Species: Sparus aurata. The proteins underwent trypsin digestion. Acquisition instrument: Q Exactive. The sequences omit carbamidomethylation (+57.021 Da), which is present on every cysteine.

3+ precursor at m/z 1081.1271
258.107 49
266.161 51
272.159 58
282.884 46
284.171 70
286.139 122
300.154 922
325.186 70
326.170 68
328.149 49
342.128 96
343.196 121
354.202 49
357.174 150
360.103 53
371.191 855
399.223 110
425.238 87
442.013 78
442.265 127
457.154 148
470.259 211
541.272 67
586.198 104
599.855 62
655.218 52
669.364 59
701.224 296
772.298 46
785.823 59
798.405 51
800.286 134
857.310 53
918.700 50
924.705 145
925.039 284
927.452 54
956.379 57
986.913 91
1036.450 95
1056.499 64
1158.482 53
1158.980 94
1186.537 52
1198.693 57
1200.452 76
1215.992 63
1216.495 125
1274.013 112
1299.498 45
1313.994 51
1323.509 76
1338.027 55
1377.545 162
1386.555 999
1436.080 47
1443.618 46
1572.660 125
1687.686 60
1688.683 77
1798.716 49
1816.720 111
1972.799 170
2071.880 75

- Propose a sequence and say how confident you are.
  {"ADLAVPEDDEDVGVEDEEEEEEEKEQHK": "99%"}

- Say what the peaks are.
  - 284.17: y(2)
- 541.27: y(4)
- 669.36: y(5)
- 798.41: y(6)
- 927.45: y(7)
- 1056.50: y(8)
- 1443.62: y(11)
- 1572.66: y(12)
- 1687.69: y(13)
- 1816.72: y(14)
- 1972.80: y(16)
- 986.91: y(16)++
- 2071.88: y(17)
- 1036.45: y(17)++
- 1158.48: y(19)++
- 1215.99: y(20)++
- 1338.03: y(22)++
- 1386.56: y(23)++
- 1436.08: y(24)++
- 300.15: b(3)
- 371.19: b(4)
- 470.26: b(5)
- 266.16: y(2)-H2O
- 1377.55: y(23)-H2O++
- 272.16: a(3)
- 343.20: a(4)
- 442.27: a(5)
- 258.11: internal EQ
- 286.14: internal GVE
- 326.17: internal VPE
- 342.13: internal PED
- 360.10: internal EDD
- 399.22: internal DLAV
- 457.15: internal PEDD
- 586.20: internal PEDDE
- 701.22: internal PEDDED
- 1158.98: y(19)++ isotope
- 1216.50: y(20)++ isotope
- 1688.68: y(13) isotope

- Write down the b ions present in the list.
  b3, b4 and b5.

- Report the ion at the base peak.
  m/z 1386.555 represents y(23)++, namely the last 23 residues (PEDDEDVGVEDEEEEEEEKEQHK), charge 2+.

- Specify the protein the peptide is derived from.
  Caveolae associated protein 2a (CAVIN2, A0A671W2Q9), residues 423 to 450.

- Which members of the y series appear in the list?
  y2, y4, y5, y6, y7, y8, y11, y12, y13, y14, y16, y17, y19, y20, y22, y23 and y24.